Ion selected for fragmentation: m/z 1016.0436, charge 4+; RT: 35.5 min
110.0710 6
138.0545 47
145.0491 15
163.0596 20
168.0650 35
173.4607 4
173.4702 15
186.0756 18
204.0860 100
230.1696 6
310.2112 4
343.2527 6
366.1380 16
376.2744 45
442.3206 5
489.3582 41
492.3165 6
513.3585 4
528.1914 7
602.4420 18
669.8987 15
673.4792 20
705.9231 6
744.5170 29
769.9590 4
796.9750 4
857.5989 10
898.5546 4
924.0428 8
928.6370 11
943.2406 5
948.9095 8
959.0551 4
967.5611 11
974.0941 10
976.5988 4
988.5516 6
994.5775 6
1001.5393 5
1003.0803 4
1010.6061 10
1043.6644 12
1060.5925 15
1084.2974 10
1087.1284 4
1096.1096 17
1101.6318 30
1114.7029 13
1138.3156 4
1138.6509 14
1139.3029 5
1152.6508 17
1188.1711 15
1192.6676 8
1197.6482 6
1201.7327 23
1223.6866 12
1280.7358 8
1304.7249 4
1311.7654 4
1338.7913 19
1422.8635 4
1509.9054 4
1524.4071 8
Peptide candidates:
1. [TMT6plex]-LVAN[Glycan:HexNAc2Hex5]GTLPLVVTVHSADAIAALLK[TMT6plex], probability 0.90
PTMs: a TMT 6/10/11-plex tag on the N-terminus, an N-glycan of composition HexNAc2Hex5 on N4 and a TMT 6/10/11-plex tag on K24
Molecular formula: C171[13C]8H304N32[15N]2O70
Monoisotopic mass: 4060.1483 Da
Bond coverage: 16 of 23
Organism: Chaetomium thermophilum
Peaks accounted for:
| m/z | ion |
|---|---|
| 110.07 | imm(H) |
| 138.05 | HexNAc fragment oxonium |
| 168.07 | HexNAc-2H2O oxonium |
| 186.08 | HexNAc-H2O oxonium |
| 204.09 | HexNAc oxonium |
| 230.17 | cleaved tag |
| 310.21 | int PLV |
| 343.25 | b1 |
| 366.14 | HexHexNAc oxonium |
| 376.27 | y1 |
| 442.32 | b2 |
| 489.36 | y2 |
| 513.36 | b3 |
| 528.19 | Hex2HexNAc oxonium |
| 602.44 | y3 |
| 669.90 | y11++ |
| 673.48 | y4 |
| 744.52 | y5 |
| 769.96 | y13++ |
| 857.60 | y6 |
| 898.55 | b7 |
| 928.64 | y7 |
| 948.91 | Y0+++ |
| 959.06 | b17++ |
| 974.09 | y17++ |
| 994.58 | b18++ |
| 1043.66 | y8 |
| 1084.30 | Y2+++ |
| 1114.70 | y9 |
| 1138.32 | Y3+++ |
| 1138.65 | Y3+++ iso1 |
| 1201.73 | y10 |
| 1338.79 | y11 |
| 1422.86 | Y0++ |
| 1524.41 | Y1++ |

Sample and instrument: The sample is from Thermochaetoides thermophila. The peptides result from digestion with trypsin. Which instrument and fragmentation? Q Exactive Plus and HCD.